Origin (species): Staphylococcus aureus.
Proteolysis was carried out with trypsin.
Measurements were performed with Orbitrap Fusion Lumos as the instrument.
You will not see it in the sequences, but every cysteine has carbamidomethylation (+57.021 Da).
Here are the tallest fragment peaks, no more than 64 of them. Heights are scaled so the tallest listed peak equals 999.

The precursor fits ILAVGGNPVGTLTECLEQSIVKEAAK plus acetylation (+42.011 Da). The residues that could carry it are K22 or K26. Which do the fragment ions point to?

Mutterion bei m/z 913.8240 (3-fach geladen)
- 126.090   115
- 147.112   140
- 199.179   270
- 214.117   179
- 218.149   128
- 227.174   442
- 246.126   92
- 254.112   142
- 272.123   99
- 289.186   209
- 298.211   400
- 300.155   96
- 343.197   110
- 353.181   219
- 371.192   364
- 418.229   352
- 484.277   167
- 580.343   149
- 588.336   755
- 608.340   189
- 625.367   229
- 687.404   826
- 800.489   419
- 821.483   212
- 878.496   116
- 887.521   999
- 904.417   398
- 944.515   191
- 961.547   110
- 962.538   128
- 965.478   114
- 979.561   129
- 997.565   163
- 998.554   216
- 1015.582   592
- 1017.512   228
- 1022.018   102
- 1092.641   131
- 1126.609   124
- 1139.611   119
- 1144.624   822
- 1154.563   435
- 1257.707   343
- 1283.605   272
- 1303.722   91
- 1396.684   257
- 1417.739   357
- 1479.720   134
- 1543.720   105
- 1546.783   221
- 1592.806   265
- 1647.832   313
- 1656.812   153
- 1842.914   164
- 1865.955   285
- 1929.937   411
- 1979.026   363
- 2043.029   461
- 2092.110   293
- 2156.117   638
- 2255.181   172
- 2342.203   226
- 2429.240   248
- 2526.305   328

K22 accounts for y(1) at 147.112, y(3) at 289.186 and y(4) at 418.229, which K26 cannot do. With the modification at K22, the peptide reads ILAVGGNPVGTLTECLEQSIVK[Acetyl]EAAK.

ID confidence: 90%
Peaks accounted for:
126.090 K(ac)-NH3 immonium
147.112 y(1)
199.179 a(2)
214.117 int VGG
218.149 y(2)
227.174 b(2)
254.112 int EAA-H2O
272.123 int EAA
289.186 y(3)
298.211 b(3)
300.155 int K[Acetyl]E
353.181 int LEQ-H2O
371.192 int LEQ
418.229 y(4)
588.336 y(5)
608.340 b(7)-NH3
625.367 b(7)
687.404 y(6)
800.489 y(7)
821.483 b(9)
878.496 b(10)
887.521 y(8)
961.547 b(11)-H2O
962.538 b(11)-NH3
979.561 b(11)
997.565 y(9)-H2O
998.554 y(9)-NH3
1015.582 y(9)
1092.641 b(12)
1126.609 y(10)-H2O
1144.624 y(10)
1257.707 y(11)
1417.739 y(12)
1546.783 y(13)
1647.832 y(14)